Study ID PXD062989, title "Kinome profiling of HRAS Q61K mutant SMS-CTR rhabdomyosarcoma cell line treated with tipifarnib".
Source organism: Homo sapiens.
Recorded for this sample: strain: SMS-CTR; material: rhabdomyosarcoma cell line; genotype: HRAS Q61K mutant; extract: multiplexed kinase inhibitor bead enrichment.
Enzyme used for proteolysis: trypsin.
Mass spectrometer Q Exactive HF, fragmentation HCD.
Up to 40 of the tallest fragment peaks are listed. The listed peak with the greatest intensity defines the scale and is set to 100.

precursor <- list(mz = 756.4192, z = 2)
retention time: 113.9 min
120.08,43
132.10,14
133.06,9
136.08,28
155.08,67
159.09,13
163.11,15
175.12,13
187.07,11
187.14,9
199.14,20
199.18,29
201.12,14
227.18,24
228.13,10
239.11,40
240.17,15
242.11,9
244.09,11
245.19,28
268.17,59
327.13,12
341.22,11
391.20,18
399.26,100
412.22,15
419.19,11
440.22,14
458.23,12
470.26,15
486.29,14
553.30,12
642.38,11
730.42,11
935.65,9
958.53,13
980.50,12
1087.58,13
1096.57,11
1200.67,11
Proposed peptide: LLNETLGEVGSPGLL - secure, 99%
Mods: none
Formula: C67H114N16O23
Explained intensity: 42%
Bonds covered: 8 of 14
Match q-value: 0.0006
Measured neutral mass: 1510.824 Da
Specificity: one end was not made by the enzyme
Annotated peaks: 399.26 [y4], 268.17 [internal PGL], 199.18 [a2], 245.19 [y2], 227.18 [b2], 470.26 [b4], 132.10 [y1], 486.29 [y5], 553.30 [b5-H2O], 458.23 [internal LNET], 642.38 [y7], 341.22 [b3], 242.11 [internal GSP]